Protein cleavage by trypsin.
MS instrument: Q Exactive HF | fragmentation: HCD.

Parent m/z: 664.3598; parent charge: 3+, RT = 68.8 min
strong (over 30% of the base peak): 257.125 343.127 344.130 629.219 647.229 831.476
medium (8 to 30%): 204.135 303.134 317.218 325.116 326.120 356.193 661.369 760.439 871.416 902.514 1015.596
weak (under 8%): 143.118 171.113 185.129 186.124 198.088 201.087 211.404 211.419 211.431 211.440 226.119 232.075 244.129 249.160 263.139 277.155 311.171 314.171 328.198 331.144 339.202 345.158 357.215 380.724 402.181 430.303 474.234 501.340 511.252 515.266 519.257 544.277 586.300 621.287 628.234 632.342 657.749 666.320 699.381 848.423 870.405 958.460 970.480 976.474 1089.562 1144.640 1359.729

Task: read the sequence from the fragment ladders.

The 3+ precursor ion, m/z 664.3598, has neutral mass 1990.058 Da.

y series, C-terminal residue first, counted from water plus a proton (19.018):
y2 204.135: +185.117 = a gap consistent with G + K
y3 317.218: +113.083 = L/I
y4 430.303: +113.085 = L/I
y5 501.340: +71.037 = A
y6 661.369: +160.029 = C(+57.02)
y7 760.439: +99.070 = V
y8 831.476: +71.037 = A
y9 902.514: +71.038 = A
y10 1015.596: +113.082 = L/I
y11 1144.640: +129.044 = E
y(n) 1359.729: +215.089 = a gap consistent with N + T, or Q + S
Remainder from the last y ion to MH+: 631.34 = residues left unassigned

Reading from the N-terminal end, the b series starts at a proton (1.007):
b(n) 257.125: +256.118 = tentatively Q + Q
b(n) 356.193: +99.068 = V
b(n) 519.257: +163.064 = Y
b(n) 632.342: +113.085 = L/I
b(n) 976.474: +344.132 = residues left unassigned
b(n) 1089.562: +113.088 = L/I

Combined: {256.118}VYL{215.089}ELAAVC(cam)ALL{185.117}. These steps give only the mass of each gap. L = Leu or Ile.

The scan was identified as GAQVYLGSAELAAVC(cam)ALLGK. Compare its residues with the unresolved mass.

256.118 = GAQ (calculated 256.117)
215.089 = GSA (calculated 215.091)
185.117 = GK (calculated 185.116)
Whole peptide: calculated 1990.056 Da, measured 1990.058.

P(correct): 99%
Annotation: y2+ +GK (204.135); y3+ +L (317.218); y4+ +L (430.303); y5+ +A (501.340); y6+ +C(cam) (661.369); y7+ +V (760.439); y7++ (380.724); y8+ +A (831.476); y9+ +A (902.514); y10+ +L (1015.596); y11+ +E (1144.640); y14+ +GSA (1359.729); b3+ +GAQ (257.125); b4+ +V (356.193); b5+ +Y (519.257); b6+ +L (632.342); b10+ (976.474); b11+ +L (1089.562); y2-H2O+ (186.124); b10-H2O+ (958.460); a4+ (328.198); int AEL (314.171); int AVC(cam) (331.144); int C(cam)AL (345.158); int AAVC(cam) (402.181)